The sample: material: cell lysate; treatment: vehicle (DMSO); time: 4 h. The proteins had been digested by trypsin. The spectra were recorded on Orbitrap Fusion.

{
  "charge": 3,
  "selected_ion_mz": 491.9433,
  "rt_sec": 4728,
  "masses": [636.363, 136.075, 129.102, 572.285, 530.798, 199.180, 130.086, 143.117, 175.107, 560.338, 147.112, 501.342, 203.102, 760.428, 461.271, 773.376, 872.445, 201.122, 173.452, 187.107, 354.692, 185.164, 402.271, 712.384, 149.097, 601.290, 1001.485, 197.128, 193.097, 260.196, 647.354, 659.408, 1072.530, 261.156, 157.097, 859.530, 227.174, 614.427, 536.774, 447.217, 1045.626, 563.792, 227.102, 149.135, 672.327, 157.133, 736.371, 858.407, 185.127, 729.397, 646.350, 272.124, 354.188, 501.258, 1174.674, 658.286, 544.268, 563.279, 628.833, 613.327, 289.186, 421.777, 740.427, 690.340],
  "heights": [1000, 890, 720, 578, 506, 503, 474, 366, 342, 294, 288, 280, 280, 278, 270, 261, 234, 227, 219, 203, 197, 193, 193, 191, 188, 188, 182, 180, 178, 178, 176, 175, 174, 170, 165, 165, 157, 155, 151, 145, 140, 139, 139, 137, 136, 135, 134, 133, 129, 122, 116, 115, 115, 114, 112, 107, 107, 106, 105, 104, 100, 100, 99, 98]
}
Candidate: TTPEK(cm)SLVVSLNK
Match confidence: likely
Competing matches: nothing close
Marked peaks:
636.363	y11++
129.102	y1-H2O+
130.086	y1-NH3+
175.107	a2+
560.338	y5+
147.112	y1+
203.102	b2+
461.271	y4+
712.384	int. PEK(cm)SLV
659.408	y6+
261.156	y2+
859.530	y8+
1045.626	y9+
1174.674	y10+